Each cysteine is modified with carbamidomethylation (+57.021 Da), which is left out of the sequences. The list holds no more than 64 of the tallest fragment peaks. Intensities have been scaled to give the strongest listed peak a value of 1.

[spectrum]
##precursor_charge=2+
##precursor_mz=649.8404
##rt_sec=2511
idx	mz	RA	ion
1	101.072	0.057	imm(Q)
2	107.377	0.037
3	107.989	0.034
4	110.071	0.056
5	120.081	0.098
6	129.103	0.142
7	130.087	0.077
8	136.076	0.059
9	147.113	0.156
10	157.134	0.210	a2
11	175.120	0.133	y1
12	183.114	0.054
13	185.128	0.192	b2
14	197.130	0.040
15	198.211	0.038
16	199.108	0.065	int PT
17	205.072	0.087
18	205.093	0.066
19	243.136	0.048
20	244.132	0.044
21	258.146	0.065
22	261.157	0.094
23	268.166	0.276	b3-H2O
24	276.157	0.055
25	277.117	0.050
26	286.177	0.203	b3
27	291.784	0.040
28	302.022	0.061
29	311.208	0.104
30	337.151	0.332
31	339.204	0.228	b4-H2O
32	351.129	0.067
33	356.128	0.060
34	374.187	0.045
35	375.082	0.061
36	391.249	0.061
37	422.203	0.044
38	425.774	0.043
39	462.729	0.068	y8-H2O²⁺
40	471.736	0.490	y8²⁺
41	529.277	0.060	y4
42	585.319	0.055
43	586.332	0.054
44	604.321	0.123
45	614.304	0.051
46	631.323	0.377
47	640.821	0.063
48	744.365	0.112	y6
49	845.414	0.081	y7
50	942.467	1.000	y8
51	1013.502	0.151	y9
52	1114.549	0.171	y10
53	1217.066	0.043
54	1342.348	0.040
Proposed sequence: ALTAPTSQEQPR
Est. probability: 99%
PTMs: none
Molecular formula: C54H91N17O20
Error: +2.8 ppm
Backbone bonds with an ion: 7 of 11
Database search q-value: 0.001

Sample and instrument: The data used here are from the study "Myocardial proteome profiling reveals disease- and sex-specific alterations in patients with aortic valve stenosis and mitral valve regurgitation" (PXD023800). Organism of origin: Homo sapiens. Conditions of this sample: run type: pooled QC; method: Q Exactive HF-X, label-free data-dependent acquisition, unfractionated. The digestion used trypsin. Fragmentation: HCD.